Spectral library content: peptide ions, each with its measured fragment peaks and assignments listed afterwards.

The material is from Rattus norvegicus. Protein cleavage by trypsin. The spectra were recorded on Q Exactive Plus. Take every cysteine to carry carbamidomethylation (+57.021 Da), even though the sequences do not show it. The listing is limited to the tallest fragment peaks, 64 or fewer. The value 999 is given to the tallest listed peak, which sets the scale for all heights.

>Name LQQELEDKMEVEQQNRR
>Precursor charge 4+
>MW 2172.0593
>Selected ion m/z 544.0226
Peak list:
165.103: 130
169.097: 113
175.119: 693 y1+
183.114: 129
197.130: 97
208.095: 124
212.103: 335
225.124: 177 b2-NH3+
226.118: 125
230.113: 96
240.098: 371
242.150: 158 b2+
243.136: 116 internal EL
257.653: 146
264.171: 122
341.698: 134
342.198: 171
343.174: 126
351.196: 143 y5++
369.141: 320
444.219: 106
465.250: 337 y7++
472.216: 536
514.298: 999
529.773: 441 y8++
585.328: 126
595.290: 758 y9++
595.955: 117
638.644: 184
638.968: 712
659.335: 714 y10++
681.333: 146
681.660: 500
682.389: 823
708.341: 108 y11-NH3++
716.852: 777 y11++
772.869: 117
781.378: 182 y12++
781.872: 197
837.914: 520 y13++
ID confidence: firm